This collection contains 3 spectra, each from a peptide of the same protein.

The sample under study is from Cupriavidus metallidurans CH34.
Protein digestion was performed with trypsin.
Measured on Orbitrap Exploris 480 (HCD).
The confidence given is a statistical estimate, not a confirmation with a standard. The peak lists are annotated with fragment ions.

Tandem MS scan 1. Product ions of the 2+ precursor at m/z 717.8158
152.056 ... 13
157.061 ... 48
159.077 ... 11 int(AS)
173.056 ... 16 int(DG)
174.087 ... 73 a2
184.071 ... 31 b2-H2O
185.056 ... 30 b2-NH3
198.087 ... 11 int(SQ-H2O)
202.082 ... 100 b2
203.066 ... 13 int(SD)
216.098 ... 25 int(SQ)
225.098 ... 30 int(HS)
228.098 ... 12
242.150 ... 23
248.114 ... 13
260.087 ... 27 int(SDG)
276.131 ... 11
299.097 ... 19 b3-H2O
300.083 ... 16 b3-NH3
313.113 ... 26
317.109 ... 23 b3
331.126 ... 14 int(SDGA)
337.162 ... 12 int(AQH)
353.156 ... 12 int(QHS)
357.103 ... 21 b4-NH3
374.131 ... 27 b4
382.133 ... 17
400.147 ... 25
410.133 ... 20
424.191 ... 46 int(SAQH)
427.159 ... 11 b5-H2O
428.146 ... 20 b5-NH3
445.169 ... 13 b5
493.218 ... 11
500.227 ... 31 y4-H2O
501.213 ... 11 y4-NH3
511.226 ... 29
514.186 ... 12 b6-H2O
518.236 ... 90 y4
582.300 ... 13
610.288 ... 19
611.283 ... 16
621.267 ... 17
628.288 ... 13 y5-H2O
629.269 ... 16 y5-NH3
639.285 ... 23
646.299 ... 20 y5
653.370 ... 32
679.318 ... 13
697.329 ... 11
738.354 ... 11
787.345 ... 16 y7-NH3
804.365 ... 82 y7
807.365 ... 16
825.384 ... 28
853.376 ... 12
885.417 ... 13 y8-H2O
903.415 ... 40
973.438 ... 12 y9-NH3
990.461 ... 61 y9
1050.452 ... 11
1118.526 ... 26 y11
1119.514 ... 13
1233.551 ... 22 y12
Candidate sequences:
1) NSDGASVSAQHSQF (secure)

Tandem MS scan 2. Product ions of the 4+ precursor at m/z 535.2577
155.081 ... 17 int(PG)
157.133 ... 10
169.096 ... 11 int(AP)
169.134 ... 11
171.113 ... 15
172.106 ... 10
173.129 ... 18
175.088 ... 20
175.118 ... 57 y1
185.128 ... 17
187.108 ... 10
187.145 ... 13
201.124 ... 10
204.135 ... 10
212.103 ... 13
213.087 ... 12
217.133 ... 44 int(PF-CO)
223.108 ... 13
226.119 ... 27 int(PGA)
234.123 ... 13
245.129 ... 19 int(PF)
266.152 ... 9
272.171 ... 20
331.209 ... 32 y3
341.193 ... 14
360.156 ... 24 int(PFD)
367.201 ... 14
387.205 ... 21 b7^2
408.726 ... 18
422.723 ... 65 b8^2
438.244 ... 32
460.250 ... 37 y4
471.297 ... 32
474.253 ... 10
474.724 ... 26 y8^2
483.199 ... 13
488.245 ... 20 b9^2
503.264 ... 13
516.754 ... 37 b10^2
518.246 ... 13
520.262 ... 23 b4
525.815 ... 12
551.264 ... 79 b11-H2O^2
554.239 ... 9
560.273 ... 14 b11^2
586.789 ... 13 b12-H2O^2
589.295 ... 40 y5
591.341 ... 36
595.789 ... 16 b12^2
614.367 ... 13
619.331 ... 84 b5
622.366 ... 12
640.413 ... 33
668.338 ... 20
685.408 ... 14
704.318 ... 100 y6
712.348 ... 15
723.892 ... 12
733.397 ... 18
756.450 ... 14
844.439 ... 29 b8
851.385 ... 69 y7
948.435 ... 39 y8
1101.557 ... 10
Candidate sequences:
1) ERPHVPGAMGSAPFDEEGVR (secure)

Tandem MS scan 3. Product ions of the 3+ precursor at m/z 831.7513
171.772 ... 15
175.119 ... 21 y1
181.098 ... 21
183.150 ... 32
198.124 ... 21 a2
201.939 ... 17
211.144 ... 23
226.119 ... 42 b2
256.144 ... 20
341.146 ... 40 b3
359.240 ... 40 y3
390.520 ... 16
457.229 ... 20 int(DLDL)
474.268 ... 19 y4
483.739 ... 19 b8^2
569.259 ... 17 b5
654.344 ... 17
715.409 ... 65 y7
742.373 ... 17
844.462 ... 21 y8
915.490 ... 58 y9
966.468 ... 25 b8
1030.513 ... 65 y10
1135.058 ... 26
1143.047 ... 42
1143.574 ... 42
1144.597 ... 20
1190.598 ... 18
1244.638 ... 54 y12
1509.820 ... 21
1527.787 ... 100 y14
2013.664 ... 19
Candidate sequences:
1) PQDLDLFHPWTIDAEGAIDIAR (secure)

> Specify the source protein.
Peptidase required for the maturation and secretion of the antibiotic peptide MccB17 (pmbA, Q1LK79).

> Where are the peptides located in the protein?
PQDLDLFHPWTIDAEGAIDIAR (122-143), NSDGASVSAQHSQF (158-171), ERPHVPGAMGSAPFDEEGVR (294-313).

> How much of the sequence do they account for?
In residues: 56 of 455, or 12%.